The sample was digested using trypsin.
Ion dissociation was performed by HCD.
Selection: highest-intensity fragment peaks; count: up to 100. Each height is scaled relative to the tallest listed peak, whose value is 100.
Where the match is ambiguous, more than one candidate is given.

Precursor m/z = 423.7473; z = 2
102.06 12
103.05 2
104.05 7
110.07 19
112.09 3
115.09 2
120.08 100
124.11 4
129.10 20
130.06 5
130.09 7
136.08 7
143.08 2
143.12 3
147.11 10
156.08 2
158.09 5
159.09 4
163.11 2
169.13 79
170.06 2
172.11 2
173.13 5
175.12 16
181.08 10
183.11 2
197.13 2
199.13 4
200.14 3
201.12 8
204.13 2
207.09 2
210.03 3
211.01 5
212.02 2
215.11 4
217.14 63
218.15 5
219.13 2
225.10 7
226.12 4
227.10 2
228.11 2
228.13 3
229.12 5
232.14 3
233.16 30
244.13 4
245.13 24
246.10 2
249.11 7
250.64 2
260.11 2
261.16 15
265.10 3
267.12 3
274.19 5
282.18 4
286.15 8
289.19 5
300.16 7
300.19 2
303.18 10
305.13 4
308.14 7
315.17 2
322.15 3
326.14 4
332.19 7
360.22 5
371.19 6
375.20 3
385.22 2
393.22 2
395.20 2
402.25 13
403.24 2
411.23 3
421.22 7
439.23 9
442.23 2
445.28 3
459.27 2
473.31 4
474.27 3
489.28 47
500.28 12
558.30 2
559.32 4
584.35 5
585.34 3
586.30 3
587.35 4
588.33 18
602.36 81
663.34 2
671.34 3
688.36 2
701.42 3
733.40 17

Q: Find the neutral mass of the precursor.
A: Evaluating 2 × (m/z − 1.00728) gives 845.480 Da.

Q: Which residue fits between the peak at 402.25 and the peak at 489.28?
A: The gap equals 87.03 and corresponds to serine (S), which has a residue mass of 87.03.

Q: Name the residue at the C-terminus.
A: Arginine (R).

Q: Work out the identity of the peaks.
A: 175.12: y1, 232.14: y2, 303.18: y3, 402.25: y4, 489.28: y5, 602.36: y6, 733.40: y7, 245.13: b2, 158.09: y1-NH3, 215.11: y2-NH3, 286.15: y3-NH3, 385.22: y4-NH3, 584.35: y6-H2O, 585.34: y6-NH3, 217.14: a2, 228.13: int. VAG, 282.18: int. LSV-H2O, 300.19: int. LSV, 315.17: int. SVAG, 104.05: imm(M), 112.09: imm(R-NH3)

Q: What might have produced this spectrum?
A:
1. LMLSVAGR (99%)

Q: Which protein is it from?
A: Collagen alpha-1(XVI) chain (COL16A1, Q07092), residues 171 to 178.